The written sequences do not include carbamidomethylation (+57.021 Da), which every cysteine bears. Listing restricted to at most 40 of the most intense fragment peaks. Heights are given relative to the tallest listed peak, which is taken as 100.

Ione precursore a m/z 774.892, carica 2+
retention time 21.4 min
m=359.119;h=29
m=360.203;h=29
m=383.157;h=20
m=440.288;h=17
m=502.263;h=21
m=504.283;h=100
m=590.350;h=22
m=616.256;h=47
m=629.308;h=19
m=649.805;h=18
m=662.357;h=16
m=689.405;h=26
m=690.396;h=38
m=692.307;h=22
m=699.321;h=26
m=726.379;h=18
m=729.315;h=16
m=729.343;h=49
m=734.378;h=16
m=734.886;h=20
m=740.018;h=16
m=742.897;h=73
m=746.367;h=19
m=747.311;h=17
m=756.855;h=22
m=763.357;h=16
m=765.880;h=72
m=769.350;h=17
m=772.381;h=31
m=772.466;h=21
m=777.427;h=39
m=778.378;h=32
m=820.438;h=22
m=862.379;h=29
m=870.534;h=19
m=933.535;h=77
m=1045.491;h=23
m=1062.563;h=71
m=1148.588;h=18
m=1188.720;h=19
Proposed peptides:
#1 NDEKELMGKPLM[+15.9949]K	near certain
Molecular formula: C65H113N17O22S2 | Calculated monoisotopic mass: 1547.7688 Da | Matched intensity: 44% | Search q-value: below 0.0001 | Precursor neutral mass: 1547.769 Da | Stretches of unproven order: N1-E3, G8-K9, P10-K13
What each peak is: 359.12 (b3), 440.29 (y4-CH4SO), 504.28 (y4), 616.26 (b5), 689.41 (y6), 729.34 (b6), 765.88 (parent-H2O^2), 820.44 (y7), 933.54 (y8), 1045.49 (b9), 1062.56 (y9)

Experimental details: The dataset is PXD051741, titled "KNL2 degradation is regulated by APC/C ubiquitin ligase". The sample material stems from Arabidopsis thaliana. The sample: extract: IgG bead affinity purification, in-gel tryptic digest. Peptides were produced with trypsin as the protease. MS/MS acquired on maXis.